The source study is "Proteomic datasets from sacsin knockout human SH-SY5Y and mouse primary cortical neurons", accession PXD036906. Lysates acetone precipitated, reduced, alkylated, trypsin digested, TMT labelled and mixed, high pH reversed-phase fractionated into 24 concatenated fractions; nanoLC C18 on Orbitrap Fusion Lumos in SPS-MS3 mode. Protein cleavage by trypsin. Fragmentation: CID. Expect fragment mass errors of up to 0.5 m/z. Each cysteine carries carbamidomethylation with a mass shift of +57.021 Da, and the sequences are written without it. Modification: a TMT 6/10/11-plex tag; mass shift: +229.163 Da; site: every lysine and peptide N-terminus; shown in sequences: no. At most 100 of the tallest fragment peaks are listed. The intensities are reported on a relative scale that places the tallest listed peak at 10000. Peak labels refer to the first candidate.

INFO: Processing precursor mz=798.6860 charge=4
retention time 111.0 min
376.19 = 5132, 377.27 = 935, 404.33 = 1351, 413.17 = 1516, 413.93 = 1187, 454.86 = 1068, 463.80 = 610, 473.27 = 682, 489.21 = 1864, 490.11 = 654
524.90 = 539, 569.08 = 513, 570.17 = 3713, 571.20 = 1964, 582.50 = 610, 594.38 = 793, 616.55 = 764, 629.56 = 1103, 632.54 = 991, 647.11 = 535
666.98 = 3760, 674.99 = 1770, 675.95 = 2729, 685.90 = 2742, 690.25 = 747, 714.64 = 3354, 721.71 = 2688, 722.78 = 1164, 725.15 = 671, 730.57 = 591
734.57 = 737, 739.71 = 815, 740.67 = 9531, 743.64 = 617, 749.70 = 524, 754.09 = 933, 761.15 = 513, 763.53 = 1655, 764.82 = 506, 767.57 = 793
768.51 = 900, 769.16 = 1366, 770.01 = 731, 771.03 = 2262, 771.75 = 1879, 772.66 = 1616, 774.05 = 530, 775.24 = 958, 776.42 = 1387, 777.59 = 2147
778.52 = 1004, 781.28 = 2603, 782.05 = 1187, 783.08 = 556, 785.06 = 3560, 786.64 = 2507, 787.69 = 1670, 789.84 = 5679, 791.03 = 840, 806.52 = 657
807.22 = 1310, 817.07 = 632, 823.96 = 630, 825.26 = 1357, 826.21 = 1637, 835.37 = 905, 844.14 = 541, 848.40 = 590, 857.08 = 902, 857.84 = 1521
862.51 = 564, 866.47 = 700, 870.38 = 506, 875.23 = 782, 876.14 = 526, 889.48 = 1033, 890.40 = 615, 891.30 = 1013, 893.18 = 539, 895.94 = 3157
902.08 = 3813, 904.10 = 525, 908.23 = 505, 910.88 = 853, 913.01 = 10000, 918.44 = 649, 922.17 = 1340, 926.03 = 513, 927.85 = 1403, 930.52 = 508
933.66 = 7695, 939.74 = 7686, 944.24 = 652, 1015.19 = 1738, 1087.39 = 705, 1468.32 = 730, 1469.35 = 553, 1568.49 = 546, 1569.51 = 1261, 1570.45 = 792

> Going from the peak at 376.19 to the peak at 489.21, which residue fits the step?
Delta = 113.02; match: leucine or isoleucine (L/I) (residue mass 113.08).

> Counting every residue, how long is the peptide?
It has 25 residues.

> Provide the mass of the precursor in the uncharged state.
It is 3190.715 Da, since (m/z − 1.00728) × 4 gives that value.

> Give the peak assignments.
| m/z | ion |
|---|---|
| 376.19 | y1 |
| 377.27 | y1 13C |
| 489.21 | y2 |
| 524.90 | y7(2+) |
| 690.25 | b4 |
| 739.71 | y10(2+) |
| 771.75 | b13(2+) |
| 807.22 | b14(2+) |
| 826.21 | y12(2+) |
| 857.84 | b15(2+) |
| 910.88 | y14(2+) |
| 913.01 | b16-18(2+) |
| 922.17 | b16(2+) |
| 1015.19 | b17(2+) |

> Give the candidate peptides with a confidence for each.
LFTVPSEALAIAVATEWDSQQDTIK, high, 99%

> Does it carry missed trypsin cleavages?
No missed cleavages.

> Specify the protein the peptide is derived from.
ATP synthase mitochondrial F1 complex assembly factor 2 (Atpaf2, Q91YY4), residues 78 to 102.